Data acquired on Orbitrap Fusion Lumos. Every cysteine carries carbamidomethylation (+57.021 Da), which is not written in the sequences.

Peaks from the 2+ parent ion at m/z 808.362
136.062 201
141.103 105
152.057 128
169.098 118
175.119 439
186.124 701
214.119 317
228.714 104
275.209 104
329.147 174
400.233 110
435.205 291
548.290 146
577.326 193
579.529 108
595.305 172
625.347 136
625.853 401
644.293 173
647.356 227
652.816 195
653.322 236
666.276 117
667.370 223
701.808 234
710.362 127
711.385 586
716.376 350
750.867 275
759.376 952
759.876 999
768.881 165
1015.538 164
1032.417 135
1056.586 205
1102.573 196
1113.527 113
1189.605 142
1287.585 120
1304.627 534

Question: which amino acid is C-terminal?
R = arginine.

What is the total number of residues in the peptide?
It contains 14 residues.

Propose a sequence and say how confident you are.
NVDSSGNKS(+79.97)VLMER (0.99)

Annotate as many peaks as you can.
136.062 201 n/a
141.103 105 n/a
152.057 128 n/a
169.098 118 n/a
175.119 439 y1
186.124 701 a2
214.119 317 b2
228.714 104 n/a
275.209 104 n/a
329.147 174 b3
400.233 110 n/a
435.205 291 y3
548.290 146 y4
577.326 193 n/a
579.529 108 n/a
595.305 172 y11-98^2+
625.347 136 n/a
625.853 401 n/a
644.293 173 y11^2+
647.356 227 y5
652.816 195 y12-98^2+
653.322 236 y12-98^2+ M+1
666.276 117 n/a
667.370 223 n/a
701.808 234 y12^2+
710.362 127 n/a
711.385 586 n/a
716.376 350 y6-98
750.867 275 n/a
759.376 952 prec-98^2+
759.876 999 prec-98^2+ M+1
768.881 165 n/a
1015.538 164 y9-98
1032.417 135 n/a
1056.586 205 n/a
1102.573 196 y10-98
1113.527 113 y9
1189.605 142 y11-98
1287.585 120 y11
1304.627 534 y12-98

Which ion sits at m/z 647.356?
m/z 647.356 is due to y5, that is, the last 5 residues (VLMER), charge 1+.

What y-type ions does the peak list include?
y1, y3, y4, y5, y9, y11 and y12.

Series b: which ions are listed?
b2 and b3.